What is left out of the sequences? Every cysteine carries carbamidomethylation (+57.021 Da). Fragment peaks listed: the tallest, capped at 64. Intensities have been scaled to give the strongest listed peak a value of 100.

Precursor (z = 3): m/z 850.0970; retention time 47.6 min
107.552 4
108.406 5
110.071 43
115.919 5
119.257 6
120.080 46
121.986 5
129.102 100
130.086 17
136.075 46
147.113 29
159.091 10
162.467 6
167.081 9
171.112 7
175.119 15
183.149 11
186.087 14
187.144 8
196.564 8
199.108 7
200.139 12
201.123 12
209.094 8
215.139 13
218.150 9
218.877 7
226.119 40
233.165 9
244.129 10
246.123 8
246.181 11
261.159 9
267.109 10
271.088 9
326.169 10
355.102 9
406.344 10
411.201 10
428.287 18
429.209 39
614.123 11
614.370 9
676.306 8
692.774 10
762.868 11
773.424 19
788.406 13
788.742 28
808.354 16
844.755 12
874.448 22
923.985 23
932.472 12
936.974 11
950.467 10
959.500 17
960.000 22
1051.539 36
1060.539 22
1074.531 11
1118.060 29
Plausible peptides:
  ANKDW(+15.99)AVSDQIRDALAEAGFQVK (probable)
Chemical formula: C111H174N32O37
Monoisotopic mass: 2547.2718 Da
Error: -1.0 ppm
Intensity explained: 52%
Cleavages seen: 11 of 22
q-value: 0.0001
From protein: Cysteine--tRNA ligase (cysS, A0A2D3LIE1)
Location: 461-483
Marked peaks:
107.552 4 unassigned
108.406 5 unassigned
110.071 43 unassigned
115.919 5 unassigned
119.257 6 unassigned
120.080 46 immonium F
121.986 5 unassigned
129.102 100 y1-H2O
130.086 17 y1-NH3
136.075 46 unassigned
147.113 29 y1
159.091 10 immonium W
162.467 6 unassigned
167.081 9 unassigned
171.112 7 unassigned
175.119 15 unassigned
183.149 11 unassigned
186.087 14 b2
187.144 8 unassigned
196.564 8 unassigned
199.108 7 unassigned
200.139 12 unassigned
201.123 12 unassigned
209.094 8 unassigned
215.139 13 unassigned
218.150 9 unassigned
218.877 7 unassigned
226.119 40 unassigned
233.165 9 unassigned
244.129 10 unassigned
246.123 8 unassigned
246.181 11 y2
261.159 9 y4++
267.109 10 unassigned
271.088 9 unassigned
326.169 10 unassigned
355.102 9 unassigned
406.344 10 unassigned
411.201 10 b4-H2O
428.287 18 unassigned
429.209 39 b4
614.123 11 unassigned
614.370 9 unassigned
676.306 8 unassigned
692.774 10 unassigned
762.868 11 unassigned
773.424 19 y14++
788.406 13 y21+++
788.742 28 y21+++ M+1
808.354 16 unassigned
844.755 12 unassigned
874.448 22 y16++
923.985 23 y17++
932.472 12 unassigned
936.974 11 unassigned
950.467 10 b17++
959.500 17 y18++
960.000 22 y18++ M+1
1051.539 36 y19-H2O++
1060.539 22 y19++
1074.531 11 unassigned
1118.060 29 y20++

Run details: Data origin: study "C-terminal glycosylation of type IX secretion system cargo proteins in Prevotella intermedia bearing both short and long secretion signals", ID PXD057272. Sample from Prevotella intermedia ATCC 25611 = DSM 20706. Recorded for this sample: strain: ATCC 25611; medium: brain-heart infusion and tryptic soy broth with hemin, vitamin K and cysteine; time: 24 h growth. The proteins had been digested by trypsin. The instrument in this experiment was Orbitrap Fusion Lumos.